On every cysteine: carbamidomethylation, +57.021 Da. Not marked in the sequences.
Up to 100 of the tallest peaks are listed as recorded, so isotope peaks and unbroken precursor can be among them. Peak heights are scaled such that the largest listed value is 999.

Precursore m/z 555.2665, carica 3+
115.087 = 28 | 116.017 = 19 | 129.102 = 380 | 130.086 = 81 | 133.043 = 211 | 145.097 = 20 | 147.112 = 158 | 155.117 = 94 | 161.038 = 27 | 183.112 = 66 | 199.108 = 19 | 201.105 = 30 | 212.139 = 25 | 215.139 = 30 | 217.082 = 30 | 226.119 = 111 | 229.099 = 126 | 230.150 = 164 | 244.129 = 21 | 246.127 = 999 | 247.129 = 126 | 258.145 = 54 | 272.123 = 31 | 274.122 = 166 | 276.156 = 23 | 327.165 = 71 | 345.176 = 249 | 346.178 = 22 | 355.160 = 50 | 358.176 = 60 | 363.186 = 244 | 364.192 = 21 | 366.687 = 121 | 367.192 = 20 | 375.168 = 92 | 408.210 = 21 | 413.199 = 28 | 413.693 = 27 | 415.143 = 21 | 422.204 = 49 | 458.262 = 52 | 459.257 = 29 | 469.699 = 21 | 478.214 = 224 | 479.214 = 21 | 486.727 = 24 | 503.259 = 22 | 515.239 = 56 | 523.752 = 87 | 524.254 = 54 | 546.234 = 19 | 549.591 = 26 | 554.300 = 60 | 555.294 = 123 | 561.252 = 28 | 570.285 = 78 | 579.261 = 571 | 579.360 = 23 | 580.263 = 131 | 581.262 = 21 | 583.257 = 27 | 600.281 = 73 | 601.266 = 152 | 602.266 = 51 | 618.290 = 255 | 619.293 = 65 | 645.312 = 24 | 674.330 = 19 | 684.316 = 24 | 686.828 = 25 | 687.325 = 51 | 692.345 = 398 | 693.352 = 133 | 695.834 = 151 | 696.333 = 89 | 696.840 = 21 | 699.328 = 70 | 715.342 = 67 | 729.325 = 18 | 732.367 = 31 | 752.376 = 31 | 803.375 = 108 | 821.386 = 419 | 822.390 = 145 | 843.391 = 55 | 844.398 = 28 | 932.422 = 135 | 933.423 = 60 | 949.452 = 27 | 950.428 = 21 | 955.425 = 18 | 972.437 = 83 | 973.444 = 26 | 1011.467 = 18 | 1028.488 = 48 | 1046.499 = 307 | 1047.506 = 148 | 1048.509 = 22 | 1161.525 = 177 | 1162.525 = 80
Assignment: CLTKDPQELTDSEK
Match confidence: 0.99
PTMs: only the fixed ones
Formula: C68H114N18O28S
Theoretical neutral mass: 1662.7771 Da
Error: +0.4 ppm
Explained intensity: 87%
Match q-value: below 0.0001
Measured neutral mass: 1662.778 Da
Order taken from the database: none
Peak annotations: 129.102 (y1-18), 130.086 (y1-17), 133.043 (a1), 147.112 (y1), 212.139 (internal TK-18), 215.139 (internal LT), 217.082 (internal TD), 226.119 (internal PQ), 230.150 (internal TK), 244.129 (internal KD), 246.127 (a2), 247.129 (a2 isotope), 258.145 (y2-18), 274.122 (b2), 276.156 (y2), 345.176 (y3-18), 346.178 (y3-18 isotope), 355.160 (internal PQE), 358.176 (b6^2), 363.186 (y3), 364.192 (y3 isotope), 375.168 (b3), 413.199 (b7-18^2), 413.693 (b7-17^2), 422.204 (b7^2), 458.262 (internal LTKD), 478.214 (y4), 479.214 (y4 isotope), 486.727 (b8^2), 503.259 (b4), 515.239 (y9-17^2), 523.752 (y9^2), 524.254 (y9^2 isotope), 549.591 (precursor-17^3), 561.252 (y5-18), 579.261 (y5), 580.263 (y5 isotope), 581.262 (y5 2nd isotope), 600.281 (b5-18), 601.266 (b5-17), 602.266 (b5-17 isotope), 618.290 (b5), 619.293 (b5 isotope), 645.312 (y11^2), 674.330 (y6-18), 684.316 (internal PQELTD), 686.828 (y12-18^2), 687.325 (y12-17^2), 692.345 (y6), 693.352 (y6 isotope), 695.834 (y12^2), 696.333 (y12^2 isotope), 696.840 (y12^2 2nd isotope), 715.342 (b6), 752.376 (y13^2), 803.375 (y7-18), 821.386 (y7), 822.390 (y7 isotope), 843.391 (b7), 844.398 (b7 isotope), 932.422 (y8-17), 933.423 (y8-17 isotope), 949.452 (y8), 955.425 (b8-17), 972.437 (b8), 973.444 (b8 isotope), 1028.488 (y9-18), 1046.499 (y9), 1047.506 (y9 isotope), 1048.509 (y9 2nd isotope), 1161.525 (y10), 1162.525 (y10 isotope)

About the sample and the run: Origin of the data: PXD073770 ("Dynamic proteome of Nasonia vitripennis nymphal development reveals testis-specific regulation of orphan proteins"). Taxon: Nasonia vitripennis. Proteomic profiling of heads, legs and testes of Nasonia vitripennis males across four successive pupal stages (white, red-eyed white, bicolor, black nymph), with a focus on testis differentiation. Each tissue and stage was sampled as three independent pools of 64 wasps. Protease: trypsin. Instrument: Q Exactive HF.